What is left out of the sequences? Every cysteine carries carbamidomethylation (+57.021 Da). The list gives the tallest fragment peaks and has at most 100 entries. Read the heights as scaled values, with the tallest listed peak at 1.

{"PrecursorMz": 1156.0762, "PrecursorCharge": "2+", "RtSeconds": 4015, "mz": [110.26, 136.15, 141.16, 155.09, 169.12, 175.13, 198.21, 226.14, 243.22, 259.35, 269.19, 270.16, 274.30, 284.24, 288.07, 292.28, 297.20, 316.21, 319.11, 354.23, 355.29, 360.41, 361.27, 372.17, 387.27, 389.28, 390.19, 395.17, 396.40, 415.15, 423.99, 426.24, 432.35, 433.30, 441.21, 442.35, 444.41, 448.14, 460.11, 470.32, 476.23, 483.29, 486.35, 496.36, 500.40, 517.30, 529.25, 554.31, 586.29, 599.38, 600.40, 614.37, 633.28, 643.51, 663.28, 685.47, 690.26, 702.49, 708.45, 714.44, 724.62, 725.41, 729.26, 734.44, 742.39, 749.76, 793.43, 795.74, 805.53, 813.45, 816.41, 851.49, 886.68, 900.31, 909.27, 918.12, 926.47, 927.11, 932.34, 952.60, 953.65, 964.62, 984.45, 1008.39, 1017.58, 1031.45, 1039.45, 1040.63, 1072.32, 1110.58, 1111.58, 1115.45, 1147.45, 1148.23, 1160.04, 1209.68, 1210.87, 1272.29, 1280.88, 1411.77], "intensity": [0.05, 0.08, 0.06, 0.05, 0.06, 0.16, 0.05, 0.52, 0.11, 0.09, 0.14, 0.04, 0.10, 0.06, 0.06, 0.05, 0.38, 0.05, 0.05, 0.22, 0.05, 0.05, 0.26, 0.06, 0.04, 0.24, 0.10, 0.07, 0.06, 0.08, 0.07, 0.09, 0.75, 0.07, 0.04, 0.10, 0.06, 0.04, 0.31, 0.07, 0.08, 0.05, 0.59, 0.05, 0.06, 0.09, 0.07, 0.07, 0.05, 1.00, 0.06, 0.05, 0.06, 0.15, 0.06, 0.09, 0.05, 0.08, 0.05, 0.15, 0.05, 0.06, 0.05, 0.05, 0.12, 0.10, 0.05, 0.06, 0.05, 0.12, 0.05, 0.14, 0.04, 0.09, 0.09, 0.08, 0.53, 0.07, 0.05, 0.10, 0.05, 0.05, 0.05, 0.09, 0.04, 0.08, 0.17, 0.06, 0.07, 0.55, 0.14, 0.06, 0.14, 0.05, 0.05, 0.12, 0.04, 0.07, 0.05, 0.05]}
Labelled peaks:
y1	175.13
y3	389.28
y4	486.35
y5	599.38
y6	714.44
y7	851.49
y8	952.60
y9	1039.45
y10	1110.58
y11	1209.68
y13	1411.77
y14^2	749.76
y17^2	926.47
b2	169.12
b3	226.14
b4	297.20
b5	460.11
b7	685.47
b8	813.45
b9	900.31
b10	1031.45
y3-NH3	372.17
b5-H2O	442.35
a2	141.16
a3	198.21
a4	269.19
a6	529.25
imm(Y)	136.15
y5 iso1	600.40
y8 iso1	953.65
y9 iso1	1040.63
y10 iso1	1111.58
y11 iso1	1210.87
Call: APGAYPQQSMAVASTHDLPTLR (99%)
Mods: none
Chemical formula: C100H159N29O32S
Explained intensity: 55%
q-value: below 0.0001

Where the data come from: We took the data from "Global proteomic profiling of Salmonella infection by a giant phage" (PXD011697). Cells pelleted, boiled in SDS buffer, separated on 12% SDS-PAGE, each lane cut into six slices, reduced (TCEP), alkylated (iodoacetamide), trypsin digested in gel; HPLC-ESI-MS/MS on Orbitrap Fusion Lumos. Sample conditions: organism: Salmonella enterica serovar Typhimurium; material: cells; medium: M9CA medium with glucose. Digestion of the proteins employed trypsin. These spectra were measured on Orbitrap Fusion Lumos. Fragment tolerance: 0.5 m/z.